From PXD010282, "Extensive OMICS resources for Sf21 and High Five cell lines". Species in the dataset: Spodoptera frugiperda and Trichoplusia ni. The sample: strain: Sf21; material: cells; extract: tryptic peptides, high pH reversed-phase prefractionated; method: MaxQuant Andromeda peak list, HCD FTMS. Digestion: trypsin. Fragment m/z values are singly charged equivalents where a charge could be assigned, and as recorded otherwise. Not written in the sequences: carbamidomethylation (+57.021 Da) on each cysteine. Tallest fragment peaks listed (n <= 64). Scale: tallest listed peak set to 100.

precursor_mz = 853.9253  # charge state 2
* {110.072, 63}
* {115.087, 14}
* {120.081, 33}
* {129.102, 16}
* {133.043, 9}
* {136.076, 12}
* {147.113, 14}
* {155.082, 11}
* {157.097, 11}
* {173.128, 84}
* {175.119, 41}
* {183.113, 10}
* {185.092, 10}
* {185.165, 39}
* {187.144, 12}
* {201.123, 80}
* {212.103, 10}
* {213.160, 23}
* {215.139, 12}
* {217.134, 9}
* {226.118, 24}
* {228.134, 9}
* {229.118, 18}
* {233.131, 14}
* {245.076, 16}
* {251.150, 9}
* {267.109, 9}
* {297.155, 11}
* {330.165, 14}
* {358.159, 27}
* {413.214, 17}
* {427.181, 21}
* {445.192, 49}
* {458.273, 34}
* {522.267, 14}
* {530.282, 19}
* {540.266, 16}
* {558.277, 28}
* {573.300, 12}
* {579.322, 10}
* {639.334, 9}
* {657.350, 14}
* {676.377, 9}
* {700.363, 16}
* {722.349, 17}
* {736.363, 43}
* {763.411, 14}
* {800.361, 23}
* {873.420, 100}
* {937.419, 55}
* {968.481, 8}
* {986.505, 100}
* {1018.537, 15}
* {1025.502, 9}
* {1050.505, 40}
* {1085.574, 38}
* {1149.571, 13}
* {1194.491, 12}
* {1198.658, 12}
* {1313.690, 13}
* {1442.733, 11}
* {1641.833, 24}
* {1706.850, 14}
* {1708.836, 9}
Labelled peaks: y_1 175.119, y_4 522.267, y_6 800.361, y_7 937.419, y_8 1050.505, y_9 1149.571, b_2 201.123, b_3 330.165, b_4 445.192, b_5 558.277, b_6 657.350, y_4-CH4SO 458.273, y_5-CH4SO 573.300, y_6-CH4SO 736.363, y_7-CH4SO 873.420, y_8-CH4SO 986.505, y_9-CH4SO 1085.574, y_10-CH4SO 1198.658, y_11-CH4SO 1313.690, y_12-CH4SO 1442.733, b_2-H2O 183.113, b_4-H2O 427.181, b_5-H2O 540.266, b_6-H2O 639.334, a_2 173.128, a_5 530.282, prec 1706.850, int. LED 358.159, H immonium 110.072, Y immonium 136.076
Sequence: SLEDLVLHYDM(+15.99)TVR
Match probability: 0.99
Elemental formula: C74H119N19O25S
Error: +0.9 ppm
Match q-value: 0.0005
Precursor neutral mass: 1705.836 Da